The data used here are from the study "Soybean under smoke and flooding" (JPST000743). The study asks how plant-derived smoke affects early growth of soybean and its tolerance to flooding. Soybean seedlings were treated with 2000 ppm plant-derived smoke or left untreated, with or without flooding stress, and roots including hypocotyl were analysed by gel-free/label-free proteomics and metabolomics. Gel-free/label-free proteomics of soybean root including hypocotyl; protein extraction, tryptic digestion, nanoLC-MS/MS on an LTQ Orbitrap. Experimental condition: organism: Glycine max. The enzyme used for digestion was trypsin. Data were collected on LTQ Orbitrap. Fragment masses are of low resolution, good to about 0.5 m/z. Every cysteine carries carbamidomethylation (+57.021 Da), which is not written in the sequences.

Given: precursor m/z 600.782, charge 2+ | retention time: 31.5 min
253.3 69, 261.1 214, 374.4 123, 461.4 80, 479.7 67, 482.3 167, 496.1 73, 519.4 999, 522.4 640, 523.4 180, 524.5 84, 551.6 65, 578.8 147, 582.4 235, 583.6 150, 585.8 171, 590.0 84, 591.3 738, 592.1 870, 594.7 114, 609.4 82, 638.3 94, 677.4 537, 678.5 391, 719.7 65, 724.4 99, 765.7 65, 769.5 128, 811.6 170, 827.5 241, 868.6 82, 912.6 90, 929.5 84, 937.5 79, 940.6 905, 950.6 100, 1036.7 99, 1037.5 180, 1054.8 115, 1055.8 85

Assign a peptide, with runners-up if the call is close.
1) YPESDIYWK | confident, 99%

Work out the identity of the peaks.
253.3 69 ?, 261.1 214 b2, 374.4 123 ?, 461.4 80 ?, 479.7 67 ?, 482.3 167 ?, 496.1 73 y3, 519.4 999 y8++, 522.4 640 ?, 523.4 180 ?, 524.5 84 ?, 551.6 65 ?, 578.8 147 ?, 582.4 235 ?, 583.6 150 ?, 585.8 171 ?, 590.0 84 ?, 591.3 738 prec-H2O++, 592.1 870 ?, 594.7 114 ?, 609.4 82 y4, 638.3 94 ?, 677.4 537 ?, 678.5 391 ?, 719.7 65 ?, 724.4 99 y5, 765.7 65 ?, 769.5 128 ?, 811.6 170 y6, 827.5 241 ?, 868.6 82 b7, 912.6 90 ?, 929.5 84 ?, 937.5 79 ?, 940.6 905 y7, 950.6 100 ?, 1036.7 99 ?, 1037.5 180 y8, 1054.8 115 ?, 1055.8 85 ?

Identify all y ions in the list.
y3, y4, y5, y6, y7 and y8.

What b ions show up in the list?
b2 and b7.

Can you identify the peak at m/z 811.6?
The m/z 811.6 peak is y6, meaning the last 6 residues (SDIYWK), charge 1+.

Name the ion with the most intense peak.
The identity of the m/z 519.4 peak is y8++: the last 8 residues (PESDIYWK), charge 2+.